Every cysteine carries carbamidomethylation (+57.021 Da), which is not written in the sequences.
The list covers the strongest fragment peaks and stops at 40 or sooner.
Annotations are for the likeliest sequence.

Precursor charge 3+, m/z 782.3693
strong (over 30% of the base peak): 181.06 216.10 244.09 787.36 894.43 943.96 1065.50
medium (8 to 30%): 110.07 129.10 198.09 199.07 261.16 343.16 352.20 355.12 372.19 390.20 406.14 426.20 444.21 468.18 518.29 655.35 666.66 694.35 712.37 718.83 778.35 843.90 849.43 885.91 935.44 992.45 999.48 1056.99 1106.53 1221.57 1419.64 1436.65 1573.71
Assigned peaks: 261.16 -> y2 +NK, 390.20 -> y3 +E, 518.29 -> y4 +K, 655.35 -> y5 +H, 712.37 -> y6 +G, 849.43 -> y7 +H, 1106.53 -> y9 +QE, 1221.57 -> y10 +D, 1436.65 -> y12 +SQ, 718.83 -> y12++, 1573.71 -> y13 +H, 787.36 -> y13++, 843.90 -> y14++ +I, 894.43 -> y15++ +T, 943.96 -> y16++ +V, 1065.50 -> y18++ +N(+0.98)Q, 216.10 -> b2 +SQ, 129.10 -> y1-H2O, 372.19 -> y3-H2O, 1419.64 -> y12-NH3, 778.35 -> y13-H2O++, 885.91 -> y15-NH3++, 935.44 -> y16-NH3++, 999.48 -> y17-NH3++, 1056.99 -> y18-NH3++, 198.09 -> b2-H2O, 199.07 -> b2-NH3, 244.09 -> internal QN(+0.98), 343.16 -> internal N(+0.98)QV, 352.20 -> internal TIH, 444.21 -> internal N(+0.98)QVT, 468.18 -> internal HSQD, 110.07 -> Imm-H
First choice: SQN(+0.98)QVTIHSQDQEHGHKENK
Conf.: tentative, 60%
Alternatives: SQNQ(+0.98)VTIHSQDQEHGHKENK [tentative, 40%]
Positional isomers that this scan does not fully resolve.
Protein: Semenogelin-2 (SEMG2, Q02383) | Location: 326-345 | Organism: Homo sapiens | Precursor neutral mass: 2344.086 Da

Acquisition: Sampled organism(s): Homo sapiens. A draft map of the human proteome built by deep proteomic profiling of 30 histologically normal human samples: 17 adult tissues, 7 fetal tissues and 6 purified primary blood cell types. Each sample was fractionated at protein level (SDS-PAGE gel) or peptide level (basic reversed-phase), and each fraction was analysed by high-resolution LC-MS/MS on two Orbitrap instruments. For digestion, trypsin was used. Fragmentation method: HCD.